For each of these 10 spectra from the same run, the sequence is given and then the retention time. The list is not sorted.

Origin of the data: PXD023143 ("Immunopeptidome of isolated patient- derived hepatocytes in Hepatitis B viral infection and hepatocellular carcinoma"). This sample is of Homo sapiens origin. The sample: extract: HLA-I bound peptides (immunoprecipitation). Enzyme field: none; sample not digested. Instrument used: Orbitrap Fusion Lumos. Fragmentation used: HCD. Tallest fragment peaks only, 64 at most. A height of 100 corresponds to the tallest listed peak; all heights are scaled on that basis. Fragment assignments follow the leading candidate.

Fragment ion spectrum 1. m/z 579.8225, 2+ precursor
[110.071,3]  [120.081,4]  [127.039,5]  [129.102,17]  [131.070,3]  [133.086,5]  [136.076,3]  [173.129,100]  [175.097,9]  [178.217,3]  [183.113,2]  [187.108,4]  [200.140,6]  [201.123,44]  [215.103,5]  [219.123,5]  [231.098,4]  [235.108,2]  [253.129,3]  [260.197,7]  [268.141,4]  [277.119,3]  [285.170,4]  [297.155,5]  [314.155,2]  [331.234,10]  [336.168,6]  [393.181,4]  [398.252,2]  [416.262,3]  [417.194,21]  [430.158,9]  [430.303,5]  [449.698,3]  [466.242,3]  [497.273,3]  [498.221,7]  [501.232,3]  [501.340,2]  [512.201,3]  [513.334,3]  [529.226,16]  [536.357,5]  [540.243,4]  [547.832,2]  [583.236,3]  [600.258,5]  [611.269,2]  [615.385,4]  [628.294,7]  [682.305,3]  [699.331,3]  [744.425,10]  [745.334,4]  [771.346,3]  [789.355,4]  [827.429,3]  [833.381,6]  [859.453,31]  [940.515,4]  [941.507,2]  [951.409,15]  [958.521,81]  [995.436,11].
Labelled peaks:
260.197  y2
331.234  y3
430.303  y4
501.340  y5
615.385  y6
744.425  y7
859.453  y8
958.521  y9
201.123  b2
940.515  y9-H2O
183.113  b2-H2O
173.129  a2
187.108  VD-CO internal
200.140  AK internal
215.103  VD internal
430.158  DENA internal
Possible sequences: {"TVVDENAVAKI": 0.99}
Elution time: 52.4 minutes

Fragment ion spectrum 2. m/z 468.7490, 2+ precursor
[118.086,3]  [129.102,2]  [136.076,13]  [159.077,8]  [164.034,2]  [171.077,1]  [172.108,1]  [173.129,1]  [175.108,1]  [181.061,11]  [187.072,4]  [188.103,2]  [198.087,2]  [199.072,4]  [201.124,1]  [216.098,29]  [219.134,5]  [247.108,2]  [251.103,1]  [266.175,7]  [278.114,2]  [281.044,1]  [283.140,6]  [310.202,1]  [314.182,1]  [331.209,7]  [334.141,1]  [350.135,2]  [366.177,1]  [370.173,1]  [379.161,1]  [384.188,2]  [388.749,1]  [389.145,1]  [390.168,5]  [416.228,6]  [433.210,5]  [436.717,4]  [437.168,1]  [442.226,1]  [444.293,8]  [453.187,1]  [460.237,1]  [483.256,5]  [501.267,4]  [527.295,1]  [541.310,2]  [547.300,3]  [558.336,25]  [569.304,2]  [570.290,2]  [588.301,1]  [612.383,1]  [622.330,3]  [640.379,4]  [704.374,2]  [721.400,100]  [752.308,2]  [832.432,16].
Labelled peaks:
118.086  y1
175.108  y2
331.209  y3
444.293  y4
558.336  y5
721.400  y6
216.098  b2
379.161  b3
314.182  y3-NH3
541.310  y5-NH3
704.374  y6-NH3
832.432  y7-NH3
198.087  b2-H2O
199.072  b2-NH3
188.103  a2
460.237  p-NH3(2+)
278.114  YN internal
547.300  YNIR internal
136.076  Y immonium
Possible sequences: {"SQYNIRGV": 0.99}
Elution time: 43.1 minutes

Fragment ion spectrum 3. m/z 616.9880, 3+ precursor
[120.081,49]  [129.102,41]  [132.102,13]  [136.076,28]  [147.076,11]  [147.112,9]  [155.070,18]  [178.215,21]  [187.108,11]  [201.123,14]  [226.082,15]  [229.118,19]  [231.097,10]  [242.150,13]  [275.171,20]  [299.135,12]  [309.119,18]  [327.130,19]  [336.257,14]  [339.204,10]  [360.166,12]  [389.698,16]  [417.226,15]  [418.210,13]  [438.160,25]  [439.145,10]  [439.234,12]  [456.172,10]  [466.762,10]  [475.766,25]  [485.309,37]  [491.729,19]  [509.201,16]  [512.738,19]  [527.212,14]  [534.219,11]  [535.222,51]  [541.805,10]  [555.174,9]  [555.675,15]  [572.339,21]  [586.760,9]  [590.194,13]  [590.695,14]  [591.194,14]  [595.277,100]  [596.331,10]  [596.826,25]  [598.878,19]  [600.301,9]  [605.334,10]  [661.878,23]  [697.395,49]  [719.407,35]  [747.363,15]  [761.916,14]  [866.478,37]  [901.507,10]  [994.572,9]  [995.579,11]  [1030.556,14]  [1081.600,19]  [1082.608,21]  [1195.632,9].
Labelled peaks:
147.112  y1
275.171  y2
485.309  y4
572.339  y5
719.407  y6
866.478  y7
994.572  y8
1081.600  y9
605.334  y10(2+)
661.878  y11(2+)
697.395  y12(2+)
761.916  y13(2+)
226.082  b2
327.130  b3
456.172  b4
527.212  b5
129.102  y1-H2O
596.331  y10-H2O(2+)
596.826  y10-NH3(2+)
309.119  b3-H2O
438.160  b4-H2O
439.145  b4-NH3
509.201  b5-H2O
299.135  a3
231.097  TE internal
242.150  LQ internal
339.204  PLQ internal
120.081  F immonium
995.579  y8 isotope
1082.608  y9 isotope
Possible sequences: {"[-17.0265]-QNTEALQSKFFSPLQK": 0.99}
Elution time: 72.9 minutes

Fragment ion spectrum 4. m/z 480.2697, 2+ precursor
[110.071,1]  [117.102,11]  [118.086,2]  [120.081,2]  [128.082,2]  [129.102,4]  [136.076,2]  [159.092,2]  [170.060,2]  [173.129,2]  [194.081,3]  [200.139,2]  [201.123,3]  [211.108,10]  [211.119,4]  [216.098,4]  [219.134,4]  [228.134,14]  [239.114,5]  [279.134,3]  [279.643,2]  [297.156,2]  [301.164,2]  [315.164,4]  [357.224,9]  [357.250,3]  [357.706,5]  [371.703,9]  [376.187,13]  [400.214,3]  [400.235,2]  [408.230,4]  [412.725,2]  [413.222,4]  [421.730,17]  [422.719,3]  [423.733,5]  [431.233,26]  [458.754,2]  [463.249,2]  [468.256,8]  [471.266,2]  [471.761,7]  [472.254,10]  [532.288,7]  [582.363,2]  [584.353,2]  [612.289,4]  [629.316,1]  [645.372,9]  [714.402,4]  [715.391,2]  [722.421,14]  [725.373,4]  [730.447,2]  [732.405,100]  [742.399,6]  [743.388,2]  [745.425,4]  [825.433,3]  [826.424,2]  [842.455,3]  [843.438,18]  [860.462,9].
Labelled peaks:
279.134  y2
376.187  y3
532.288  y4
645.372  y5
732.405  y6
860.462  y7
228.134  b2
315.164  b3
584.353  b5
842.455  y7-H2O
843.438  y7-NH3
421.730  y7-H2O(2+)
211.108  b2-NH3
297.156  b3-H2O
200.139  a2
471.266  p-H2O(2+)
173.129  SI-CO internal
201.123  SI internal
216.098  QS internal
357.224  SIR internal
136.076  Y immonium
Possible sequences: {"VQSIRPPY": 0.99}
Elution time: 46.7 minutes

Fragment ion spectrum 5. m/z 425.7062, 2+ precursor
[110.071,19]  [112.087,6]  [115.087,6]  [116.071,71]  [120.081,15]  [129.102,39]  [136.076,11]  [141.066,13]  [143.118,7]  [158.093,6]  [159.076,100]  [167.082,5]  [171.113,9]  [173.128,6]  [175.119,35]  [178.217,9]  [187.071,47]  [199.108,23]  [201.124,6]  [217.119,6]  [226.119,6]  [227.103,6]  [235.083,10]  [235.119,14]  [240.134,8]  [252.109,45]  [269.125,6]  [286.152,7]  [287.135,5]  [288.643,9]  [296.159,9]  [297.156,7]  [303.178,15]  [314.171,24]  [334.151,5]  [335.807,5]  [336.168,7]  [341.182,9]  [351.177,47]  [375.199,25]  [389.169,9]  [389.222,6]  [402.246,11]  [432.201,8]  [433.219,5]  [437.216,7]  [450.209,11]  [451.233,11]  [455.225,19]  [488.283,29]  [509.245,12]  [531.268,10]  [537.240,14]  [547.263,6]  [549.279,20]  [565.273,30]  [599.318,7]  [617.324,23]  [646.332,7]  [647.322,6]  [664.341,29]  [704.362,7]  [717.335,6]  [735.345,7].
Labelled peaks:
116.071  y1
217.119  y2
314.171  y3
451.233  y4
226.119  y4(2+)
565.273  y5
664.341  y6
187.071  b2
537.240  b5
269.125  b5(2+)
735.345  b7
199.108  y2-H2O
296.159  y3-H2O
433.219  y4-H2O
547.263  y5-H2O
646.332  y6-H2O
717.335  b7-H2O
159.076  a2
509.245  a5
143.118  AV-CO internal
171.113  AV internal
235.119  HP internal
252.109  NH internal
336.168  HPT internal
351.177  VNH internal
450.209  NHPT internal
110.071  H immonium
Possible sequences: {"DAVNHPTP": 0.99}
Elution time: 28.0 minutes

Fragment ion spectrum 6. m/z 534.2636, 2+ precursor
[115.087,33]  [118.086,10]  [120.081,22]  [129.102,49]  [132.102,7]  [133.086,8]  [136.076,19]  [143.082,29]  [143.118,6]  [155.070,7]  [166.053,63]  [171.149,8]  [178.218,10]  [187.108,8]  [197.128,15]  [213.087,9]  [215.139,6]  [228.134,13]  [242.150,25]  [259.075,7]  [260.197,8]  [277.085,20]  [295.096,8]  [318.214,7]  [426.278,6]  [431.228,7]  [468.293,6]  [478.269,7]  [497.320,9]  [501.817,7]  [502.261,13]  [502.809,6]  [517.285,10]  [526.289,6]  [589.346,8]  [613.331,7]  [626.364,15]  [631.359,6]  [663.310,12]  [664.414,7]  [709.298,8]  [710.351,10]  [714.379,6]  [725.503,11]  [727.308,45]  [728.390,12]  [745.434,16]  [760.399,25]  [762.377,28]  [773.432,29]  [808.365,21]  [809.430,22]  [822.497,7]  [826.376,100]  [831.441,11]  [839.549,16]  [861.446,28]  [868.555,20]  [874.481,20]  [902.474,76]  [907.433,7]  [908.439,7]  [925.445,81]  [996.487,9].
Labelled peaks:
166.053  y1
295.096  y2
727.308  y5
826.376  y6
925.445  y7
996.487  y8
143.082  b2
242.150  b3
497.320  b5
626.364  b6
773.432  b7
902.474  b8
277.085  y2-H2O
663.310  y5-CH4SO
709.298  y5-H2O
762.377  y6-CH4SO
808.365  y6-H2O
861.446  y7-CH4SO
907.433  y7-H2O
115.087  a2
745.434  a7
874.481  a8
502.261  p-CH4SO(2+)
120.081  F immonium
908.439  y7-H2O isotope
Possible sequences: {"AAVVREFEM[+15.9949]": 0.99}
Elution time: 44.4 minutes

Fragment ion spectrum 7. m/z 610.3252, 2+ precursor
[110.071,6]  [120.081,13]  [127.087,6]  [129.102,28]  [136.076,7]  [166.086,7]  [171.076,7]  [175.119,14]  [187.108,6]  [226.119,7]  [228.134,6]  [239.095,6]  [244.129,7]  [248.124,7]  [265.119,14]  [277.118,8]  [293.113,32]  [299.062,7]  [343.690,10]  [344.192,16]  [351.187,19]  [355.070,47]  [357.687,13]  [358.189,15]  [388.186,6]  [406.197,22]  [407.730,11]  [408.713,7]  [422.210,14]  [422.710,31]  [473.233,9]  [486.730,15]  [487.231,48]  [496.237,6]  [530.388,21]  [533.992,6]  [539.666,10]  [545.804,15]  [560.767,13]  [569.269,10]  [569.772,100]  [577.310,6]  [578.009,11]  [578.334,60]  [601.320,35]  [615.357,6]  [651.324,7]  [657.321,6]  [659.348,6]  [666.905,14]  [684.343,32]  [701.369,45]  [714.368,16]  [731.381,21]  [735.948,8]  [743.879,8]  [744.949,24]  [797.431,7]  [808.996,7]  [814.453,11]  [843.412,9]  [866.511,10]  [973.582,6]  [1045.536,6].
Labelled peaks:
175.119  y1
701.369  y6
351.187  y6(2+)
814.453  y7
407.730  y7(2+)
545.804  y9(2+)
293.113  b2
406.197  b3
1045.536  b9
684.343  y6-NH3
797.431  y7-NH3
388.186  b3-H2O
265.119  a2
601.320  p-H2O(2+)
136.076  Y immonium
Possible sequences: {"EYILPGSRER": 0.99}
Elution time: 40.9 minutes

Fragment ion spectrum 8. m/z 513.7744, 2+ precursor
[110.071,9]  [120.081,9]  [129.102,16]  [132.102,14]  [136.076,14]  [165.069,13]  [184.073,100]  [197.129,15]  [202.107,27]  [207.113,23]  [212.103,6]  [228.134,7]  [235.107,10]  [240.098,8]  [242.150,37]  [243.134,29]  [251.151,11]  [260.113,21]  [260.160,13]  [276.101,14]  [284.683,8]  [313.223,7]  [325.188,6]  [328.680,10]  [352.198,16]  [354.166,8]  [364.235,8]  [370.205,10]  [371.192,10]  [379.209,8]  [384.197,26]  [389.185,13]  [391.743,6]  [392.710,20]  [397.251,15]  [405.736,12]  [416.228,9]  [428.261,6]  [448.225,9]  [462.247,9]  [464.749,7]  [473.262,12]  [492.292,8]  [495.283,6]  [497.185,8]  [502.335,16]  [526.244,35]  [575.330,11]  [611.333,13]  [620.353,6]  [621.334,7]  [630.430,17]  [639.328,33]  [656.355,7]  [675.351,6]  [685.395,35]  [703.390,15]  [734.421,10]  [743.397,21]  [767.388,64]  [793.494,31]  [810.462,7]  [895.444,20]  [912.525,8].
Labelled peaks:
132.102  y1
260.160  y2
276.101  b2
389.185  b3
526.244  b4
639.328  b5
767.388  b6
384.197  b6(2+)
895.444  b7
448.225  b7(2+)
242.150  y2-H2O
243.134  y2-NH3
371.192  y3-NH3
621.334  y5-NH3
734.421  y6-NH3
212.103  b2-CH4SO
325.188  b3-CH4SO
462.247  b4-CH4SO
575.330  b5-CH4SO
703.390  b6-CH4SO
611.333  a5
364.235  IHI internal
379.209  QIH internal
492.292  QIHI internal
110.071  H immonium
Possible sequences: {"M[+15.9949]QIHIQQI": 0.95}
Elution time: 51.3 minutes

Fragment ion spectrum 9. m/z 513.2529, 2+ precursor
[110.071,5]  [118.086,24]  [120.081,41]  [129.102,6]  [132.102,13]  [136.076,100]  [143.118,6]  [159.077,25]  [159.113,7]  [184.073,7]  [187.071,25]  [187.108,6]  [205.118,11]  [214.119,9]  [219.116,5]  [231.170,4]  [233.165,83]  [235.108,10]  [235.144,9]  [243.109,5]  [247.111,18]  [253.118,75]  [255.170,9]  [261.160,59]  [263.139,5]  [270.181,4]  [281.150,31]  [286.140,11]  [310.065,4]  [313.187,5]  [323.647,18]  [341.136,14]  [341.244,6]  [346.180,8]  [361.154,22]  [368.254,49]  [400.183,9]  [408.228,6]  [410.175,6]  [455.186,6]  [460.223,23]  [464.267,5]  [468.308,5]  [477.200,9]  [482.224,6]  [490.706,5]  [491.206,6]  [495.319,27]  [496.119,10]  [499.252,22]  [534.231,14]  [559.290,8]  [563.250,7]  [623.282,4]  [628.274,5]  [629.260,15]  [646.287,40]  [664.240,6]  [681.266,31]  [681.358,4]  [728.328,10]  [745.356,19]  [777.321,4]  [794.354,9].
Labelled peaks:
118.086  y1
281.150  y2
187.071  b2
286.140  b3
400.183  b4
499.252  b5
646.287  b6
745.356  b7
263.139  y2-H2O
482.224  b5-NH3
628.274  b6-H2O
629.260  b6-NH3
681.358  b7-CH4SO
728.328  b7-NH3
159.077  a2
313.187  VNV internal
346.180  VM[+15.9949]V internal
361.154  NVM[+15.9949] internal
410.175  M[+15.9949]VY internal
460.223  VNVM[+15.9949] internal
136.076  Y immonium
Possible sequences: {"DAVNVM[+15.9949]VYV": 0.99}
Elution time: 70.0 minutes

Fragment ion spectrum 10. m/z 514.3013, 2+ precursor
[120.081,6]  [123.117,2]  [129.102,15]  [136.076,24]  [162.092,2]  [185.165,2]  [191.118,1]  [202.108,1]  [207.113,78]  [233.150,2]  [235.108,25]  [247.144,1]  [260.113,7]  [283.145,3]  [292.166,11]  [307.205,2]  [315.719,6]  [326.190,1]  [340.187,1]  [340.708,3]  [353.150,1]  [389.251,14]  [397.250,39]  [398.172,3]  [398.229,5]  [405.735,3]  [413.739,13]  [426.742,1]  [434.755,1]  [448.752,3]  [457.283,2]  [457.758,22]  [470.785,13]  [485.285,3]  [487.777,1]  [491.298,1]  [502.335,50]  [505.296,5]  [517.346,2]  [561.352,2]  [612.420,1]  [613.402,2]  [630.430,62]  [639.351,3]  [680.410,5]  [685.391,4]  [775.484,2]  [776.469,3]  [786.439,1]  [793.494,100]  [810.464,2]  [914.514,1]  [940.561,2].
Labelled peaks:
233.150  y2
389.251  y3
502.335  y4
630.430  y5
315.719  y5(2+)
793.494  y6
397.250  y6(2+)
940.561  y7
470.785  y7(2+)
235.108  b2
398.172  b3
639.351  b5
398.229  b6(2+)
448.752  b7(2+)
612.420  y5-H2O
613.402  y5-NH3
307.205  y5-NH3(2+)
775.484  y6-H2O
776.469  y6-NH3
207.113  a2
505.296  p-H2O(2+)
292.166  YK internal
561.352  YKIR internal
120.081  F immonium
136.076  Y immonium
Possible sequences: {"SFYKIRTI": 0.99}
Elution time: 50.6 minutes